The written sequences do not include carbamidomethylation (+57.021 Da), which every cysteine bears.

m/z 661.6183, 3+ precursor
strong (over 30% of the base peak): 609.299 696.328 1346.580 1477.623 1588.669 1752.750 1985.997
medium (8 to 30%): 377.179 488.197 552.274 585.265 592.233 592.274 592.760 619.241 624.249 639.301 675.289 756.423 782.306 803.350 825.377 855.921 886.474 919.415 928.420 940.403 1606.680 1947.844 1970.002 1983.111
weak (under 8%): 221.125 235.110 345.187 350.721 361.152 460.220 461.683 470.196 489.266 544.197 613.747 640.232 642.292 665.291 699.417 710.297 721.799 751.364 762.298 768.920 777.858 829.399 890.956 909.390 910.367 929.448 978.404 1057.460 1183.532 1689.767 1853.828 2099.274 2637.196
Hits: {"ETFQMYDKDESGYVDR": "99%"}
Modified residues: none | Precursor error: -1.7 ppm | Intensity explained: 50% | Bonds covered: 11 of 15 | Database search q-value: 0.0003 | Measured neutral mass: 1981.833 Da | Stretches of unproven order: D7-K8, Y13-R16
Labelled peaks: y4 (552.27), y5 (609.30), y6 (696.33), y7 (825.38), y8 (940.40), y10 (1183.53), y10^2 (592.27), y11 (1346.58), y12 (1477.62), y13^2 (803.35), y14 (1752.75), y15 (1853.83), y11-NH3^2 (665.29), y13-NH3 (1588.67), b6-H2O (782.31), internal-DKDE (488.20)

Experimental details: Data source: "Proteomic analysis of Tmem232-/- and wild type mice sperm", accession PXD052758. The origin of the sample is Mus musculus. Digestion was done with trypsin. Spectra from timsTOF Pro. Charge deconvolution was applied to those fragments whose charge was readable.